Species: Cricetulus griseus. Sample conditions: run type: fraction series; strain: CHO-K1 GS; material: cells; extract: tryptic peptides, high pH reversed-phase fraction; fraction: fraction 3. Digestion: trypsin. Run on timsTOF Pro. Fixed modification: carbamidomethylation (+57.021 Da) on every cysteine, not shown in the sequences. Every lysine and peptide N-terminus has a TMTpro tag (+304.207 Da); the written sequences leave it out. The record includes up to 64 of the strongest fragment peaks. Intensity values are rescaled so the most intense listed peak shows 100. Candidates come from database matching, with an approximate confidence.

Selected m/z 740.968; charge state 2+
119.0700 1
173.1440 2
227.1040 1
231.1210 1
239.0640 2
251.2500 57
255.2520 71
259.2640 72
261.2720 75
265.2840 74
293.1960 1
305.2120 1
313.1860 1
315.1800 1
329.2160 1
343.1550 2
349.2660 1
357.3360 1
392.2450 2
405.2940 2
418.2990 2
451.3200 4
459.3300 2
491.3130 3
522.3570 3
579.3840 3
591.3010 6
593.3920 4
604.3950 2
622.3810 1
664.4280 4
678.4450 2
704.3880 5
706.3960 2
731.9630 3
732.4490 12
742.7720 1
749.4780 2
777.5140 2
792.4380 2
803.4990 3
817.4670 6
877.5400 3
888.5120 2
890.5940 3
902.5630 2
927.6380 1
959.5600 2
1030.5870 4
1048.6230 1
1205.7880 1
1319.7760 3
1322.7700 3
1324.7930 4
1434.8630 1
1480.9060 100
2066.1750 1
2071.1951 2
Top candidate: SVIQAVQK
Match confidence: 0.80
Other candidates: SVLQAVQK, 0.10
The I/L forms fit the peaks equally well.
Annotated peaks (first sequence): b4 (732.4490); y1 (451.3200); b2 (491.3130); y5 (877.5400); y2 (579.3840); precursor-18^2 (731.9630); b5 (803.4990); y4 (749.4780); y3 (678.4450); b3 (604.3950); b6 (902.5630); b1 (392.2450); intact tag (305.2120)
Probably co-isolated: GNDIIAAAK [z=2] - y2 (522.3570); b3 (591.3010); y3 (593.3920); y4 (664.4280); b4 (704.3880); y5 (777.5140); b5 (817.4670); b6 (888.5120); y6 (890.5940); b8 (1030.5870)